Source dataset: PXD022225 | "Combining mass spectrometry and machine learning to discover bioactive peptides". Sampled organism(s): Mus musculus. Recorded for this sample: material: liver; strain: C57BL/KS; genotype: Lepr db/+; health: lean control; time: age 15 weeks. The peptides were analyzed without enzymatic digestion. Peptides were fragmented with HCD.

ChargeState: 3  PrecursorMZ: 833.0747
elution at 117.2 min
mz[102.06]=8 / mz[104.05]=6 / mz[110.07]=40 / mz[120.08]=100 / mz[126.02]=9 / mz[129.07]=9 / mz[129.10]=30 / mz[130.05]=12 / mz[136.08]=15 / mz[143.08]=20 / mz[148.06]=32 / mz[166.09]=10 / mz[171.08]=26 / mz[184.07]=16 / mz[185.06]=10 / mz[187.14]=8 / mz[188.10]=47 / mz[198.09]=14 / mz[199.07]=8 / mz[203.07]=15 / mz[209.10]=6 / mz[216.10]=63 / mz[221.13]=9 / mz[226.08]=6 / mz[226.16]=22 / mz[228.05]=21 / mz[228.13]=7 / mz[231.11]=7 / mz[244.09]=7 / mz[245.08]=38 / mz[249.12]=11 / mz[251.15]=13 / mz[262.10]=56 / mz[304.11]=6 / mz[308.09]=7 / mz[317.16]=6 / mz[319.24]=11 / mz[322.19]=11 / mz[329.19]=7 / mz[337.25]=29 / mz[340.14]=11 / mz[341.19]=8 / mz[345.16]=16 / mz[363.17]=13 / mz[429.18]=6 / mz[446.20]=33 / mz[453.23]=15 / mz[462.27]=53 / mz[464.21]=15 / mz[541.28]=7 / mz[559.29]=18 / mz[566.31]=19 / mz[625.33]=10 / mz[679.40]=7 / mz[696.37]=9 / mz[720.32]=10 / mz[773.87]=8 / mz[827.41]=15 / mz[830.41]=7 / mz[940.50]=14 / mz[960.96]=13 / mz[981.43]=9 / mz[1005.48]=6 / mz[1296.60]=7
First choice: NTFTIPKTDYDNFLMAHLINE, firm, 99%
Formula: C113H169N27O35S
Calculated mass: 2496.1995 Da
Explained intensity: 67%
Backbone bonds with an ion: 12 of 20
Measured neutral mass: 2496.202 Da
Stretches of unproven order: N1-T2, P6-D11, N12-F13
Annotated peaks: y(1) (148.06), y(2) (262.10), y(5) (625.33), y(6) (696.37), y(7) (827.41), y(8) (940.50), y(16) 2+ (960.96), b(2) (216.10), b(3) (363.17), b(4) (464.21), b(11) (1296.60), b(17) 2+ (1005.48), y(1)-H2O (130.05), y(2)-H2O (244.09), y(2)-NH3 (245.08), b(2)-H2O (198.09), b(2)-NH3 (199.07), b(3)-H2O (345.16), b(4)-H2O (446.20), b(5)-H2O (559.29), a(2) (188.10), AH internal (209.10), TF-CO internal (221.13), PK internal (226.16), IN internal (228.13), TF-H2O internal (231.11), TF internal (249.12), HL internal (251.15), AHL internal (322.19), MAH internal (340.14), LMAH internal (453.23), PKTDYD internal (720.32), immonium E (102.06), immonium M (104.05), immonium H (110.07), immonium F (120.08), immonium Y (136.08)